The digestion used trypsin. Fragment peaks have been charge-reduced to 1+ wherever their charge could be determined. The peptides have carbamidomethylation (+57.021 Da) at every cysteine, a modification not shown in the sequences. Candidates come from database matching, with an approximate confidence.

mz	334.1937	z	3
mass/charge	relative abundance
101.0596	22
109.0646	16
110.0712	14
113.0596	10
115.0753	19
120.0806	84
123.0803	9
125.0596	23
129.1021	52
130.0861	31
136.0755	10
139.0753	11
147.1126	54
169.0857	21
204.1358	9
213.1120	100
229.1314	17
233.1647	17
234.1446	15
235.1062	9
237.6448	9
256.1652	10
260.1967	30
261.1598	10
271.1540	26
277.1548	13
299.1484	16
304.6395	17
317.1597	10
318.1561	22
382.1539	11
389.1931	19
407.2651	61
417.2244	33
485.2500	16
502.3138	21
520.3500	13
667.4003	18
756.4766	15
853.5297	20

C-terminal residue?
K (lysine).

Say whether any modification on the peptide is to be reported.
Reportable modification: yes; oxidation on M1.

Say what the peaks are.
y1 at 147.11 | y2 at 260.20 | y3 at 407.27 | y3++ at 204.14 | y4 at 520.35 | y6 at 756.48 | y7 at 853.53 | b3 at 382.15 | y1-H2O at 129.10 | y1-NH3 at 130.09 | b3-CH4SO at 318.16 | b4-CH4SO at 417.22 | Imm-H at 110.07 | Imm-F at 120.08

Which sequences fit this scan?
M(+15.99)PHVIFLK
Conf.: very strong, 99%

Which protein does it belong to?
Thioredoxin H-type 1 (P29449, Nicotiana tabacum), residues 63 to 70; the same sequence is also encoded elsewhere (other genes: 2).